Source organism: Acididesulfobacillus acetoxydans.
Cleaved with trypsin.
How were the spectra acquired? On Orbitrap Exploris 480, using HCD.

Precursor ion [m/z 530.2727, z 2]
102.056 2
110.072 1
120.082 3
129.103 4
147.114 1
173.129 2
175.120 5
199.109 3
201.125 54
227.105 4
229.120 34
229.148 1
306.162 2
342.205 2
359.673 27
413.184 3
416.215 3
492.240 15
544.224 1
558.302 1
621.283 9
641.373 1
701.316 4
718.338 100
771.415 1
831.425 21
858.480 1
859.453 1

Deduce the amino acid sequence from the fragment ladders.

The precursor, m/z 530.2727 with charge state 2+, has neutral mass 1058.531 Da.

Beginning at water plus a proton (19.018), read the y ions from the C-terminus:
y1 175.120: +156.102 = R
y2 306.162: +131.042 = M
y3 492.240: +186.078 = W
y4 621.283: +129.043 = E
y5 718.338: +97.055 = P
y6 831.425: +113.087 = L/I
From the final y ion to the whole peptide (MH+): 228.11 = a gap that may be D + L/I, or E + V, or M + P (this step gives no order)

b series, read from the N-terminus, beginning at a proton (1.007):
b2 229.120: +228.113 = a gap that may be D + L/I, or E + V, or M + P (this step gives no order)
b3 342.205: +113.085 = L/I

The steps fix (228.113 Da)LPEWMR, where a mass stands for residues that they leave open. Any L could be I.

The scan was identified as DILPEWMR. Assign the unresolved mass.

DI weighs 228.111, for the gap of 228.113.
The whole peptide comes to 1058.522 Da, against 1058.531 measured.

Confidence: near certain
Ions assigned:
m/z 718.338: y_5
m/z 201.125: a_2
m/z 229.120: b_2
m/z 359.673: y_5++
m/z 831.425: y_6
m/z 492.240: y_3
m/z 621.283: y_4
m/z 175.120: y_1
m/z 227.105: internal PE
m/z 701.316: y_5-NH3
m/z 199.109: internal PE-CO
m/z 413.184: internal PEW
m/z 416.215: y_6++
m/z 306.162: y_2
m/z 102.056: E immonium
m/z 342.205: b_3
m/z 544.224: internal PEWM